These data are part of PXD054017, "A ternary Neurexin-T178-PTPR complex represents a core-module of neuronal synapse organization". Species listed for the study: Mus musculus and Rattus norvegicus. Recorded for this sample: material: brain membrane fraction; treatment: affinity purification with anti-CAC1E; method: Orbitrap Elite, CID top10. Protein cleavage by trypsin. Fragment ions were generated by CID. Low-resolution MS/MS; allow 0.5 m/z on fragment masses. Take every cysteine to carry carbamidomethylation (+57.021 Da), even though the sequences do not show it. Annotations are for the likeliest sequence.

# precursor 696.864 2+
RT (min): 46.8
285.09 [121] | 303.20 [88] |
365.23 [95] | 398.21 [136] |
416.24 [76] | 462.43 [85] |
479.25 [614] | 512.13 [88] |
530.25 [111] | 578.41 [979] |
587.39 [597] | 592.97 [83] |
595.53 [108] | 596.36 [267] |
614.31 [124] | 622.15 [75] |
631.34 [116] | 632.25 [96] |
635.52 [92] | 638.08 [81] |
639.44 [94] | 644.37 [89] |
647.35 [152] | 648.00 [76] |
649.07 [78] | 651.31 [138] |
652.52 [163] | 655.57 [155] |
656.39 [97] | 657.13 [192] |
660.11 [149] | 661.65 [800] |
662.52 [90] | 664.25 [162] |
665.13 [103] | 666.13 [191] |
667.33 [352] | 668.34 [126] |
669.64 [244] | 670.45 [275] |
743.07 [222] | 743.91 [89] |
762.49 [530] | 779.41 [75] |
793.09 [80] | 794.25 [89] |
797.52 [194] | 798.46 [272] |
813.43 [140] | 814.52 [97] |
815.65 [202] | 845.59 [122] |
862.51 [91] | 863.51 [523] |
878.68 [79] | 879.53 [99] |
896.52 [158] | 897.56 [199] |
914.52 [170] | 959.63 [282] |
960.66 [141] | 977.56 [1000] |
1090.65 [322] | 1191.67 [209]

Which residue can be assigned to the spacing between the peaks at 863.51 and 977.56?
Gap: 114.05 | Match: asparagine (N) | Residue mass: 114.04

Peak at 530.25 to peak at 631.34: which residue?
Observed difference: 101.09. Matching residue: threonine (T). Residue mass: 101.05.

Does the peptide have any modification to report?
No modifications to list.

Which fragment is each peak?
365.23 → y3 +MSK
479.25 → y4 +N
578.41 → y5 +V
762.49 → y7 +AI
863.51 → y8 +T
977.56 → y9 +N
1090.65 → y10 +L
1191.67 → y11 +T
596.36 → y11(2+)
303.20 → b3 +SNT
416.24 → b4 +L
530.25 → b5 +N
631.34 → b6 +T
914.52 → b9 +AIV
587.39 → y11-H2O(2+)
285.09 → b3-H2O
398.21 → b4-H2O
614.31 → b6-NH3
797.52 → b8-H2O
798.46 → b8-NH3
896.52 → b9-H2O
897.56 → b9-NH3

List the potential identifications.
SNTLNTAIVNMSK
Reliability: 0.99

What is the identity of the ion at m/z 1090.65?
The peak at m/z 1090.65 belongs to y10, i.e. the last 10 residues (LNTAIVNMSK), charge 1+.

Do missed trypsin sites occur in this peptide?
No missed sites.

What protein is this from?
Catenin alpha-3 (Ctnna3, Q65CL1, Mus musculus), residues 356 to 368; it is shared, with other genes numbering 1.